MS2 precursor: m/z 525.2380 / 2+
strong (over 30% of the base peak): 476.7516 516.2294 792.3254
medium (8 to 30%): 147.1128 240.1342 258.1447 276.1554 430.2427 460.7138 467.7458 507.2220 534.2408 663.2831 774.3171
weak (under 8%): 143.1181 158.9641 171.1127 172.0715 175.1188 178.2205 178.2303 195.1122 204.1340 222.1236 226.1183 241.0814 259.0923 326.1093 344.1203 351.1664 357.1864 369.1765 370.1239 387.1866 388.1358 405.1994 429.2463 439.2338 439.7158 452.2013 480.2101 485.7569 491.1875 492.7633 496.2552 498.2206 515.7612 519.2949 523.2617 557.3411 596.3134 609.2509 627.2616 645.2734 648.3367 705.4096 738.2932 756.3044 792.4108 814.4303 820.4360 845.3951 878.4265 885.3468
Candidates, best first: {"EEEKEEEK": "fairly confident"}
Chemical formula: C42H68N10O21
Calculated mass: 1048.4560 Da
Bonds covered: 7 of 7
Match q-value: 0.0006
Observed mass: 1048.461 Da
Residues the ladder does not order: none
Peak annotations: y1 (147.1128); b2-H2O (241.0814); y2-H2O (258.1447); b2 (259.0923); y2 (276.1554); b3-H2O (370.1239); y3-H2O (387.1866); b3 (388.1358); y3 (405.1994); y7-NH3++ (452.2013); y7++ (460.7138); b4-H2O (498.2206); b4 (516.2294); y4 (534.2408); b5-H2O (627.2616); b5 (645.2734); b6-H2O (756.3044); b6 (774.3171); b7-H2O (885.3468)
Probable second peptide in the scan: GGGGDFKPQGK (2+, m/z 524.26): b3 (172.0715); y2 (204.1340); b5 (344.1203); y4 (429.2463); b6 (491.1875); y5 (557.3411)

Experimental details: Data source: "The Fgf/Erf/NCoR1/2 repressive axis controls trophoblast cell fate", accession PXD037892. The sample derives from Mus musculus. The enzyme used for digestion was trypsin. Fragmentation was done with HCD.